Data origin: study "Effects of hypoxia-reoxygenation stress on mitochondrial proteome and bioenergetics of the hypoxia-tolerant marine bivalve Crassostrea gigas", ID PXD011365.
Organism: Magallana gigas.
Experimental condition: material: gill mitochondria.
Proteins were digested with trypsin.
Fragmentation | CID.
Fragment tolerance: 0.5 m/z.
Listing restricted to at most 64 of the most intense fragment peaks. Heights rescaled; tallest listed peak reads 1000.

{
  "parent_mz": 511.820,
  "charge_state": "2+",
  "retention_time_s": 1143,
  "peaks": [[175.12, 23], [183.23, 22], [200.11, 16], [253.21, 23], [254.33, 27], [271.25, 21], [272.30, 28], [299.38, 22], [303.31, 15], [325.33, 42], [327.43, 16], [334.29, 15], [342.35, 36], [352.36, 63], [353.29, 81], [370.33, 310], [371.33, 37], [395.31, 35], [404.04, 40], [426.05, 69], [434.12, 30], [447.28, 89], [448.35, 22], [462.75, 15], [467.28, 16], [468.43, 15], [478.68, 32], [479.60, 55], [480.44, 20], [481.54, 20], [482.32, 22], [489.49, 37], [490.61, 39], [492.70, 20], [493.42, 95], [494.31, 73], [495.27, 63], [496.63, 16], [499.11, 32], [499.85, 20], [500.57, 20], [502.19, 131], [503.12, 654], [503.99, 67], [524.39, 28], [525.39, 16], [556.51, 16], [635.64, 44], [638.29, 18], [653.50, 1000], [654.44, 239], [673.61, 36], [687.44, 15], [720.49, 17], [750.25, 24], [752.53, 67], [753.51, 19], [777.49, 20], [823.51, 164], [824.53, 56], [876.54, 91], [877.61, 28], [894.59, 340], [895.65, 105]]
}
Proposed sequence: KAAVPGPVGVK
Posterior probability: 0.99
Other candidates: none
PTMs: none
Monoisotopic mass: 1021.6284 Da
Share of listed intensity explained: 70%
Backbone bonds with an ion: 8 of 10
Precursor neutral mass: 1021.625 Da
Assigned peaks:
183.23 b2-NH3
253.21 b3-H2O
271.25 b3
342.35 a4
352.36 b4-H2O
353.29 b4-NH3
370.33 b4
371.33 b4+i
482.32 y5-NH3
503.12 precursor-H2O(2+)
524.39 b6
653.50 y7
654.44 y7+i
720.49 b8
752.53 y8
753.51 y8+i
777.49 b9
823.51 y9
824.53 y9+i
876.54 b10
894.59 y10
895.65 y10+i